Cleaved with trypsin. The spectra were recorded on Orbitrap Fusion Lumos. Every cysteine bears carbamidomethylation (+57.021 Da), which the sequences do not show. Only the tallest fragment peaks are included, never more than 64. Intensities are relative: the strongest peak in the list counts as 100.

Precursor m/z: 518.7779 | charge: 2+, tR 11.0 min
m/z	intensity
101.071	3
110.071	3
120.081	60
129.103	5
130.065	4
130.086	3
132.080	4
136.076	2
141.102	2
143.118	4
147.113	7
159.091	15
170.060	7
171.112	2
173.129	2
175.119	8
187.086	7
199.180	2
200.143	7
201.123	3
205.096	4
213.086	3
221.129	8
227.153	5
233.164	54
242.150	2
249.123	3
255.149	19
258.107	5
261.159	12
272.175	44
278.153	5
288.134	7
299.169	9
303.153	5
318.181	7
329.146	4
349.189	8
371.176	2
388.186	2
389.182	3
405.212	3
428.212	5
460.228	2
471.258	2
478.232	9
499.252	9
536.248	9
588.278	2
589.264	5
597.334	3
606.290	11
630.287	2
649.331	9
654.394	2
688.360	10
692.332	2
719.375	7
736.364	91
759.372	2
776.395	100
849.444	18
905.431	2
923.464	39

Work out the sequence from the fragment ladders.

For precursor m/z 518.7779 and charge 2+: neutral mass 1035.541 Da.

We read the y series from the C-terminus, starting from water plus a proton (19.018):
y1 147.113: +128.095 = K
y2 278.153: +131.040 = M
y3 349.189: +71.036 = A
y4 478.232: +129.043 = E
y5 606.290: +128.058 = Q
y6 719.375: +113.085 = L/I
y7 776.395: +57.020 = G
y8 923.464: +147.069 = F
How far from the last y ion to MH+? 113.08 = L/I

b series | from N-terminus | start H+ (1.007):
b2 261.159: +260.152 = a gap (could be F + L/I, in either order)
b3 318.181: +57.022 = G
b? 688.360: +370.179 = an unassigned stretch
Between the last b ion and the whole peptide (MH+ - H2O): 330.18 = an unassigned stretch

The matched sequence, LFGLQEAMK, has a theoretical mass of 1035.542 Da. The ladders do not distinguish L from I.

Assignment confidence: 99%
Fragment ions: {"101.071": "imm(Q)", "120.081": "imm(F)", "129.103": "y1-H2O", "130.086": "y1-NH3", "143.118": "int GL-CO", "147.113": "y1", "171.112": "int GL", "205.096": "int FG", "233.164": "a2", "242.150": "int LQ", "258.107": "int QE", "261.159": "b2", "278.153": "y2", "299.169": "int GLQ", "318.181": "b3", "329.146": "int QEA", "349.189": "y3", "428.212": "int GLQE", "478.232": "y4", "588.278": "y5-H2O", "589.264": "y5-NH3", "606.290": "y5", "688.360": "b6", "719.375": "y6", "759.372": "y7-NH3", "776.395": "y7", "923.464": "y8"}